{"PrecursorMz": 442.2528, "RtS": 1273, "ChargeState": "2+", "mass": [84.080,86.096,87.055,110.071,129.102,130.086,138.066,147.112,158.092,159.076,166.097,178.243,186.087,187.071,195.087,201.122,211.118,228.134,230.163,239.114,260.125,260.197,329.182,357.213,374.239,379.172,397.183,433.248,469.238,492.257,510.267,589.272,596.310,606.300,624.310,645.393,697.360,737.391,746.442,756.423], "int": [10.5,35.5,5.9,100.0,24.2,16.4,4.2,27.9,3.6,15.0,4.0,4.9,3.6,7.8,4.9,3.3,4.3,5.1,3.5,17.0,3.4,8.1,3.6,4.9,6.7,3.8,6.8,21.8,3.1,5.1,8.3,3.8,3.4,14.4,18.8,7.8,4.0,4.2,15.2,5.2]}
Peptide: HTGTLNIK, very strong, 99%
PTMs: none
Precursor mass error: -1.4 ppm
Matched intensity: 88%
Cleavages seen: 6 of 7
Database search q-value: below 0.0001
Neutral mass: 882.491 Da
Fragment assignments: 84.080 immonium K-NH3, 86.096 immonium L/I, 87.055 immonium N, 110.071 immonium H, 129.102 y1-H2O, 130.086 y1-NH3, 147.112 y1, 159.076 internal TG, 211.118 a2, 228.134 internal LN, 239.114 b2, 260.125 internal TGT, 260.197 y2, 329.182 internal TLN, 357.213 y3-NH3, 374.239 y3, 379.172 b4-H2O, 397.183 b4, 433.248 prec-H2O++, 492.257 b5-H2O, 510.267 b5, 596.310 a6, 606.300 b6-H2O, 624.310 b6, 645.393 y6, 737.391 b7, 746.442 y7

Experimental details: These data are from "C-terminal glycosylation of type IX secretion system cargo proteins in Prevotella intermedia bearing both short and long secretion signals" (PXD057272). The analysed material came from Prevotella intermedia ATCC 25611 = DSM 20706. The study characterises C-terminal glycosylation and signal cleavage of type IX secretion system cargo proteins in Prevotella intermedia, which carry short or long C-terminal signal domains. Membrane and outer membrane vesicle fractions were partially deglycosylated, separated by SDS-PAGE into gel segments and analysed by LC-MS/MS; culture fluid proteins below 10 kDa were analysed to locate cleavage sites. Conditions of this sample: strain: ATCC 25611; medium: brain-heart infusion and tryptic soy broth with hemin, vitamin K and cysteine; time: 24 h growth. Peptides were produced with trypsin as the protease. Note that the instrument was Orbitrap Fusion Lumos.